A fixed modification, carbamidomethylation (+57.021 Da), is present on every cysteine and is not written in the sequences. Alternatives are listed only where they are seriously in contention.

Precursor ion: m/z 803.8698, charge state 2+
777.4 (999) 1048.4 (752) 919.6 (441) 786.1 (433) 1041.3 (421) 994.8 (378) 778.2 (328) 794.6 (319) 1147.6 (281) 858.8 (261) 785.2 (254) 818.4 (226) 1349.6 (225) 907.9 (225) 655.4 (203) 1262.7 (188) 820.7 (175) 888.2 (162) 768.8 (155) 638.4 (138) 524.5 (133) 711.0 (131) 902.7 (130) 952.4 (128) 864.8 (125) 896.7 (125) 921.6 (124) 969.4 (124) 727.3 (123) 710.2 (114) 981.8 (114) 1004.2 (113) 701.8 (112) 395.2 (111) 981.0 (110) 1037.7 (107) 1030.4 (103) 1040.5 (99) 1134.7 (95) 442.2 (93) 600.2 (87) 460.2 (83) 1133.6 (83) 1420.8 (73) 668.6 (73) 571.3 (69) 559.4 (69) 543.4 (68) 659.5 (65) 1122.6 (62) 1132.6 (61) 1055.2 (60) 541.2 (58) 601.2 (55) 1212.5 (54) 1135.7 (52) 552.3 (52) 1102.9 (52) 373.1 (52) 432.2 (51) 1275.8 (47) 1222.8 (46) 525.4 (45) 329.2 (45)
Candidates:
* VSASDVETYMETFK (near certain)
Mods: none
Theoretical neutral mass: 1605.7232 Da
Taxon: Staphylococcus aureus
Measured neutral mass: 1605.725 Da
Residues whose order the peaks leave open: V1-S2, T12-K14
Peak labels:
777.4 (999)(unknown) 1048.4 (752)(y8) 919.6 (441)(y7) 786.1 (433)(unknown) 1041.3 (421)(unknown) 994.8 (378)(unknown) 778.2 (328)(unknown) 794.6 (319)(parent-H2O 2+) 1147.6 (281)(y9) 858.8 (261)(unknown) 785.2 (254)(unknown) 818.4 (226)(y6) 1349.6 (225)(y11) 907.9 (225)(unknown) 655.4 (203)(y5) 1262.7 (188)(y10) 820.7 (175)(unknown) 888.2 (162)(unknown) 768.8 (155)(unknown) 638.4 (138)(unknown) 524.5 (133)(y4) 711.0 (131)(y12 2+) 902.7 (130)(unknown) 952.4 (128)(b9) 864.8 (125)(unknown) 896.7 (125)(unknown) 921.6 (124)(unknown) 969.4 (124)(unknown) 727.3 (123)(unknown) 710.2 (114)(unknown) 981.8 (114)(unknown) 1004.2 (113)(unknown) 701.8 (112)(unknown) 395.2 (111)(y3) 981.0 (110)(unknown) 1037.7 (107)(unknown) 1030.4 (103)(y8-H2O) 1040.5 (99)(unknown) 1134.7 (95)(unknown) 442.2 (93)(b5-H2O) 600.2 (87)(unknown) 460.2 (83)(b5) 1133.6 (83)(unknown) 1420.8 (73)(y12) 668.6 (73)(unknown) 571.3 (69)(unknown) 559.4 (69)(b6) 543.4 (68)(unknown) 659.5 (65)(unknown) 1122.6 (62)(unknown) 1132.6 (61)(unknown) 1055.2 (60)(unknown) 541.2 (58)(b6-H2O) 601.2 (55)(unknown) 1212.5 (54)(b11) 1135.7 (52)(unknown) 552.3 (52)(unknown) 1102.9 (52)(unknown) 373.1 (52)(unknown) 432.2 (51)(a5) 1275.8 (47)(unknown) 1222.8 (46)(unknown) 525.4 (45)(y4 isotope) 329.2 (45)(unknown)

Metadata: The sample was sourced from Staphylococcus aureus subsp. aureus str. Newman. The study examines how a T-box riboswitch and RNase III/RNase J-mediated RNA decay control the methionine biosynthesis operon metICFE-mdh in Staphylococcus aureus. For proteomics, bacteria grown in chemically defined medium without methionine were given methionine and sampled over time, both for label-free protein quantification and for protein half-life determination by a SILAC-style heavy/light arginine and lysine medium switch. Sample details: strain: Newman; material: cells; medium: chemically defined medium without methionine; treatment: methionine addition after methionine deprivation; dose: 10 mM methionine. Proteolytic enzyme: trypsin. Fragment tolerance: 0.5 m/z.